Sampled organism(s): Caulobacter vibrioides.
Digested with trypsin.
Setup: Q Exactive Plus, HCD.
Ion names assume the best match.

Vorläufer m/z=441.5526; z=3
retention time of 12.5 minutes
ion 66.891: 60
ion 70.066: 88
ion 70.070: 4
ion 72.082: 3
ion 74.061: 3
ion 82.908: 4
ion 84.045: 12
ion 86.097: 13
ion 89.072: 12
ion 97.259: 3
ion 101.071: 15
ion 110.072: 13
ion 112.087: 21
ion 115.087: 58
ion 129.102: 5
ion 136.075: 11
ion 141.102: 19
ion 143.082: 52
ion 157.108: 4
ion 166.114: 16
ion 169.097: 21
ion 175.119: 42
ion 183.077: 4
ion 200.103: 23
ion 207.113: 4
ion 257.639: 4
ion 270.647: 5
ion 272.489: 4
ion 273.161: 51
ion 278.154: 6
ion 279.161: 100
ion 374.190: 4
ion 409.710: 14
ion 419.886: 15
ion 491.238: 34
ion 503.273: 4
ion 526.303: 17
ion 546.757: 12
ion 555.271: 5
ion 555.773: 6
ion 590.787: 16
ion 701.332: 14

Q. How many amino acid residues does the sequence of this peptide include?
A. Residue count: 12.

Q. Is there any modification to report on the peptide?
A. Nope.

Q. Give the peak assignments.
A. 72.082 immonium V; 84.045 immonium Q-NH3; 101.071 immonium Q; 112.087 immonium R-NH3; 115.087 a(2); 136.075 immonium Y; 143.082 b(2); 157.108 y(1)-H2O; 175.119 y(1); 273.161 y(4) 2+; 374.190 y(6) 2+; 409.710 y(7) 2+; 491.238 y(8) 2+; 546.757 y(9)-NH3 2+; 555.271 y(9) 2+; 555.773 y(9) 2+ M+1; 590.787 y(10) 2+

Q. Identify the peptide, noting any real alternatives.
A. AAAQYASDVRDR
Match probability: 0.99
Other candidates: none found

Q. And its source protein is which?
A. 3-methyl-2-oxobutanoate hydroxymethyltransferase (panB, B8GVL8), residues 250 to 261.

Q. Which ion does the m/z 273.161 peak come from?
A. The annotation at m/z 273.161 is y(4) 2+, which stands for the last 4 residues (VRDR), charge 2+.